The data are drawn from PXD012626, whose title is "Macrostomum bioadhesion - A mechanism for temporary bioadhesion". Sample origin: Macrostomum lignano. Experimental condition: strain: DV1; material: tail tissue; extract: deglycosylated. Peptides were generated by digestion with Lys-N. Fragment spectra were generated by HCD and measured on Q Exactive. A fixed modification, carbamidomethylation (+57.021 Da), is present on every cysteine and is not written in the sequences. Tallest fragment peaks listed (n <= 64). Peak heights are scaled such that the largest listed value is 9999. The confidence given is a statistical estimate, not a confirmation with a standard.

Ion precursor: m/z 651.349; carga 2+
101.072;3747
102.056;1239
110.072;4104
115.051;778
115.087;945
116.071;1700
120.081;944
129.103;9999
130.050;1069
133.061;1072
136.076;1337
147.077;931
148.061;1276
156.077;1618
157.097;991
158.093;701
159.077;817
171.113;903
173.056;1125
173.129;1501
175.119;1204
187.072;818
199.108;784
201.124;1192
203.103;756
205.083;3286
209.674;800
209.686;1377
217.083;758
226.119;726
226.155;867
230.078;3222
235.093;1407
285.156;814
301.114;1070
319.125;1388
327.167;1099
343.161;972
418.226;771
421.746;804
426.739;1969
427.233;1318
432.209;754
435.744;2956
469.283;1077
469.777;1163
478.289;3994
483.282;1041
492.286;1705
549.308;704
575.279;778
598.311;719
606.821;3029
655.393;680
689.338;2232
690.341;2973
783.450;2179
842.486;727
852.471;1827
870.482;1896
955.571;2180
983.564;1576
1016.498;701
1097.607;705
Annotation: {"101.072": "imm(Q)", "102.056": "imm(E)", "187.072": "y(2)-18", "205.083": "y(2)", "230.078": "internal-GGD", "301.114": "y(4)-18", "319.125": "y(4)", "343.161": "internal-IGGD", "426.739": "b(8)-18^2", "427.233": "b(8)-17^2", "432.209": "y(5)", "435.744": "b(8)^2", "483.282": "b(9)-18^2", "492.286": "b(9)^2", "549.308": "b(11)^2", "598.311": "b(12)-17^2", "606.821": "b(12)^2", "655.393": "b(6)", "783.450": "b(7)", "842.486": "a(8)", "852.471": "b(8)-18", "870.482": "b(8)", "955.571": "a(9)", "983.564": "b(9)", "1097.607": "b(11)"}
Sequence: KLREGAQSIGGDA
Reliability: probable, 90%
Competing matches: -
Mods: none
Calculated monoisotopic mass: 1300.6735 Da
Order not shown by the fragments: K1-A6